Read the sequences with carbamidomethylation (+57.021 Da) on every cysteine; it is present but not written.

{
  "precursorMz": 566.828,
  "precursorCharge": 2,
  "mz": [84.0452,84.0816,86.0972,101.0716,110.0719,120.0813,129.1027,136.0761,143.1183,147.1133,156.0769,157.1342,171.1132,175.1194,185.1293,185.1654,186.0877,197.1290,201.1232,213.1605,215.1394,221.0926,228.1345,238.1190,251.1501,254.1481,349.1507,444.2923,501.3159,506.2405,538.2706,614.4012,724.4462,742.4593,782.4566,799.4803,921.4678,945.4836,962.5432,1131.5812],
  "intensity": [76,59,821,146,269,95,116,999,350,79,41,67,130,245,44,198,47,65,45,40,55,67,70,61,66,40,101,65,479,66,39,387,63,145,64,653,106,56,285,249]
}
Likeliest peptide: GLYGQLGGLVR (0.99)
Mods: none; Matched intensity: 76%; Protein match: C-methyltransferase CouO (couO2, A0ABY3YZ07); Protein positions: 135-145; Precursor neutral mass: 1131.641 Da; Order not shown by the fragments: G1-L2, G8-V10
Ion assignments: y1 +R (175.1194), y4 +GLV (444.2923), y5 +G (501.3159), y6 +L (614.4012), y7 +Q (742.4593), y8 +G (799.4803), y9 +Y (962.5432), b2 +GL (171.1132), y8-NH3 (782.4566), a2 (143.1183), int. LV-CO (185.1654), int. GQ (186.0877), int. LV (213.1605), int. YG (221.0926), int. LGG (228.1345), int. YGQ (349.1507), imm. Q-NH3 (84.0452), imm. L/I (86.0972), imm. Q (101.0716), imm. Y (136.0761)

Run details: Sample organism: Streptomyces rimosus subsp. rimosus. Conditions of this sample: material: cells. Enzyme: trypsin. Measured on Q Exactive HF. Multiply charged fragments may be listed at their singly charged m/z, since the data were charge-deconvoluted.